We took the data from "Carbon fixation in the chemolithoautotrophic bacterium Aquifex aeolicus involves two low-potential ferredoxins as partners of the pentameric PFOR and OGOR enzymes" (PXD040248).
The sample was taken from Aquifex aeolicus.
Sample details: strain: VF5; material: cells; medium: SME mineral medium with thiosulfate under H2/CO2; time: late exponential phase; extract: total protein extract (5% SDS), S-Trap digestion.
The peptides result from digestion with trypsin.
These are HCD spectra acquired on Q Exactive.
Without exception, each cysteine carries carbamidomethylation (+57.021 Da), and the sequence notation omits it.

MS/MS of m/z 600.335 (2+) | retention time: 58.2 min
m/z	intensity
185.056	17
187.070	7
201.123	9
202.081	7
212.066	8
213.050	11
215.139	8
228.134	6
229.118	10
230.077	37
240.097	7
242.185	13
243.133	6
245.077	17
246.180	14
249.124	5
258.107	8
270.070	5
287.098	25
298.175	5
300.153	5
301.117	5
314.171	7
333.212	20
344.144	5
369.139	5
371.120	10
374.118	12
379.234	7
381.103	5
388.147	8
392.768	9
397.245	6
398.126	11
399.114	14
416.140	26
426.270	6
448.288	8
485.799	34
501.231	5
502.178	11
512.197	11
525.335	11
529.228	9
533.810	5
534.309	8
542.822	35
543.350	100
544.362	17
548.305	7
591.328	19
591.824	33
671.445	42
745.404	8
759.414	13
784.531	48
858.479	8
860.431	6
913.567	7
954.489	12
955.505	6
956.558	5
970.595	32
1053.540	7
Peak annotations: 246.180 y2+; 333.212 y3+; 543.350 y5+; 671.445 y6+; 784.531 y7+; 392.768 y7++; 913.567 y8+; 970.595 y9+; 485.799 y9++; 542.822 y10++; 230.077 b2+; 287.098 b3+; 416.140 b4+; 529.228 b5+; 954.489 b9+; 525.335 y5-H2O+; 448.288 y8-H2O++; 533.810 y10-H2O++; 534.309 y10-NH3++; 212.066 b2-H2O+; 213.050 b2-NH3+; 270.070 b3-NH3+; 398.126 b4-H2O+; 399.114 b4-NH3+; 512.197 b5-NH3+; 202.081 a2+; 388.147 a4+; 501.231 a5+; 591.328 prec-H2O++; 591.824 prec-NH3++; 187.070 internal-GE; 201.123 internal-LS; 215.139 internal-EL-CO; 242.185 internal-LK; 243.133 internal-EL; 298.175 internal-PLS; 300.153 internal-GEL; 301.117 internal-NGE; 397.245 internal-PLSV; 426.270 internal-KPLS
Interpretation: DNGELKPLSVK
ID confidence: very high, 99%
Not ruled out: n/a
Modifications: none; Formula: C52H90N14O18; Theoretical neutral mass: 1198.6558 Da; Intensity explained: 77%; Cleavages seen: 8 of 10; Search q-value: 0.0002; From protein: Co-chaperonin GroES (groES, O67942); Residues: 51-61; Protein's organism: Aquifex aeolicus; Neutral mass: 1198.655 Da; Cleavage: one end was not made by the enzyme